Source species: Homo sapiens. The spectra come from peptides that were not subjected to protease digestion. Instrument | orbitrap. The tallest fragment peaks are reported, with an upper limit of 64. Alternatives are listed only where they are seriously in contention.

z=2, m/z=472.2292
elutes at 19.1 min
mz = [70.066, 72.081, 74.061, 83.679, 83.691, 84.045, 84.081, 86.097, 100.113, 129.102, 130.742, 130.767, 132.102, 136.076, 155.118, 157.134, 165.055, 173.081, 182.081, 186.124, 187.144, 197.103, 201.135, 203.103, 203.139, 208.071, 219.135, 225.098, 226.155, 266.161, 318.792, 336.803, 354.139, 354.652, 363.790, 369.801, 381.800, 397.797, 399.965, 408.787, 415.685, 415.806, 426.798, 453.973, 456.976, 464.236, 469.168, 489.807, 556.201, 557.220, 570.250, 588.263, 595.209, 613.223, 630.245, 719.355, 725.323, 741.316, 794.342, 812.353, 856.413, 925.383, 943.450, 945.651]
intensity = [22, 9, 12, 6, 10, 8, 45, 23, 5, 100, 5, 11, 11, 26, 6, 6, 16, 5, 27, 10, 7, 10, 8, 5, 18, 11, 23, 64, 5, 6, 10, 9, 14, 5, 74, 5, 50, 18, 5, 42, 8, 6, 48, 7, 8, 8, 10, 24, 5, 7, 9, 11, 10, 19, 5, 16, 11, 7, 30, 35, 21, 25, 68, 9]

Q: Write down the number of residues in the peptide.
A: Its length is 9 residues.

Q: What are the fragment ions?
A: E-18 immonium at 84.045 | K-17 immonium at 84.081 | L/I immonium at 86.097 | y_1 at 132.102 | a_2 at 197.103 | y_2 at 203.139 | b_2 at 225.098 | b_3 at 354.139 | b_4 at 469.168 | b_5 at 556.201 | b_6-18 at 595.209 | b_6 at 613.223 | y_7 at 719.355 | b_7 at 741.316 | b_8-18 at 794.342 | b_8 at 812.353 | y_8 at 856.413 | precursor at 943.450

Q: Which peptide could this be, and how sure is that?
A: SHEDSGKAL
Reliability: 0.99
Other contenders: none

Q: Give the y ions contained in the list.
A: y1, y2, y7 and y8.

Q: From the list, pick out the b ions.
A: b2, b3, b4, b5, b6, b7 and b8.

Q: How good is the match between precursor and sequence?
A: The calculated m/z comes out at 472.2276, for an error of +3.4 ppm.

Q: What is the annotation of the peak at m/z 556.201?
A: Ion b_5 is the peak at m/z 556.201: the first 5 residues (SHEDS), charge 1+.